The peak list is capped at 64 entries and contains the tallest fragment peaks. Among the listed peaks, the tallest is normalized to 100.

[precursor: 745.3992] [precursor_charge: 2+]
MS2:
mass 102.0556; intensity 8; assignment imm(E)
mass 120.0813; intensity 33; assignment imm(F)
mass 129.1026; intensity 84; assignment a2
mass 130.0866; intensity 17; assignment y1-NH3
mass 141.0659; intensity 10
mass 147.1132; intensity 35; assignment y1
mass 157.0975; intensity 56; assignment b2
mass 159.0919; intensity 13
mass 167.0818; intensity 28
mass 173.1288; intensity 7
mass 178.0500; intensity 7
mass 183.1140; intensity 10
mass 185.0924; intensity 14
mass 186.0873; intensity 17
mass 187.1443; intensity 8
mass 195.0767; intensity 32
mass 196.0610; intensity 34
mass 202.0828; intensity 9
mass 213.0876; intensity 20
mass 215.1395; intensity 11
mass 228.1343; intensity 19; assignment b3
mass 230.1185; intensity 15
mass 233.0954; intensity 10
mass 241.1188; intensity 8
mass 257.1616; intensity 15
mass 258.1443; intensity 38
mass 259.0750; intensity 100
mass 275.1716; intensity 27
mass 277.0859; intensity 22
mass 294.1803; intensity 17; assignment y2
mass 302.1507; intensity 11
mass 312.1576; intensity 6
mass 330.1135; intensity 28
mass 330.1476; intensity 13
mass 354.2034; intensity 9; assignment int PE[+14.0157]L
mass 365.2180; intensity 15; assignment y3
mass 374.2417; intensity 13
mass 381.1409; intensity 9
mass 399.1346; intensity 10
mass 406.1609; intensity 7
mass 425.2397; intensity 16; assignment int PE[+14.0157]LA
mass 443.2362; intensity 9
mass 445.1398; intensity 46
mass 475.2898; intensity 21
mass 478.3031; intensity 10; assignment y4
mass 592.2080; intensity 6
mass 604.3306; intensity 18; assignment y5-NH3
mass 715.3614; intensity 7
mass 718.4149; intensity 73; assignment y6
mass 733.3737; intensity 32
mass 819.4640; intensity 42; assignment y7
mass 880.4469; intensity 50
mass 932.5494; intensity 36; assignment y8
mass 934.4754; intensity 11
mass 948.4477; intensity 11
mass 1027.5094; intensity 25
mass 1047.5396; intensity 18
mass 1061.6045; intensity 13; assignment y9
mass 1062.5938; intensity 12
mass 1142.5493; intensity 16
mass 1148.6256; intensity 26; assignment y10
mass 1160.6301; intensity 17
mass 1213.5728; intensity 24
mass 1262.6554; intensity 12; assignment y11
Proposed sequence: GVANSELTPE[+14.0157]LAFK (prob. 0.90)
Modified residues: methylation on E10; Molecular formula: C67H108N16O22; Calculated mass: 1488.7824 Da; Error: +1.0 ppm; Intensity explained: 39%; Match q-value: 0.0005; Protein's organism: Bacillus subtilis

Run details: The material is from Bacillus subtilis subsp. subtilis str. 168. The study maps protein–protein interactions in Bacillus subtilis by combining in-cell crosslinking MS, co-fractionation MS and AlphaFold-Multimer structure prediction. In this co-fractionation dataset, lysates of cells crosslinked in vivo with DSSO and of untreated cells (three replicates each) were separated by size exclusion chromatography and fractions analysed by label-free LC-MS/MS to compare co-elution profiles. Conditions of this sample: strain: 168. Digestion: trypsin. MS used: Q Exactive.